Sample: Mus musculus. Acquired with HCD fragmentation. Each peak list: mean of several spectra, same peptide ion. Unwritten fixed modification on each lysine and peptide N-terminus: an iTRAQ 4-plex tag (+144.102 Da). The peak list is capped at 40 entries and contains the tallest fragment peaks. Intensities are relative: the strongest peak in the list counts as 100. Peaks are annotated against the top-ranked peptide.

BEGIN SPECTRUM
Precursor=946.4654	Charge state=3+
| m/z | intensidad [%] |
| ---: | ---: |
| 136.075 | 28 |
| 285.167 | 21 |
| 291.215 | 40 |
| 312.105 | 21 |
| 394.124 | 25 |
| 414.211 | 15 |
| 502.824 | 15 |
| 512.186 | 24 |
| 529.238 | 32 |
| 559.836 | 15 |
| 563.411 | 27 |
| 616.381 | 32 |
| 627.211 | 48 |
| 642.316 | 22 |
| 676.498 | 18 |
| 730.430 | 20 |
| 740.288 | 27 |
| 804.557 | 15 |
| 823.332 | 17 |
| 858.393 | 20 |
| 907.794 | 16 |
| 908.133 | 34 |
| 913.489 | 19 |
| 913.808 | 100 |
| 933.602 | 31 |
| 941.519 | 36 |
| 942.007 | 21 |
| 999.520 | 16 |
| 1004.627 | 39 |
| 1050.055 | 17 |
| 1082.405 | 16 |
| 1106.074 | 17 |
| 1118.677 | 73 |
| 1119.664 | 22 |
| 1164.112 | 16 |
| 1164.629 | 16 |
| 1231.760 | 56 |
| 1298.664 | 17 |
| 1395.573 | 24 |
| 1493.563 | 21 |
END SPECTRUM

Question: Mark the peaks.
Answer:
y1: 291.215
y2: 563.411
y3: 676.498
y4: 804.557
y5: 933.602
y6: 1004.627
y6 2+: 502.824
y7: 1118.677
y7 2+: 559.836
y8: 1231.760
y8 2+: 616.381
y10 2+: 730.430
y14 2+: 941.519
y17 2+: 1106.074
b1: 312.105
b3: 512.186
b4: 627.211
b5: 740.288
b12: 1493.563
b2-H3PO4: 285.167
b3-H3PO4: 414.211
b4-H3PO4: 529.238
b5-H3PO4: 642.316
b6-H2O: 823.332
b7-H3PO4: 858.393
b9-H2O: 1082.405
b12-H3PO4: 1395.573
prec-H3PO4 3+: 913.808
YDD internal: 394.124
imm(Y): 136.075
y14 2+ 13C: 942.007
y7 13C: 1119.664

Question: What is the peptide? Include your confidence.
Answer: S[Phospho]AEDLTDGSYDDILNAEQLKK
Confidence: confident

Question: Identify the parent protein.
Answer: Armadillo repeat-containing protein 10 (Armc10, Q9D0L7), residues 43 to 63.

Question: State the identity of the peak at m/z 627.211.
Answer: For m/z 627.211, the assignment is b4: the first 4 residues (SAED), charge 1+.

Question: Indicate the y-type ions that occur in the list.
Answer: y1, y2, y3, y4, y5, y6, y7, y8, y10, y14 and y17.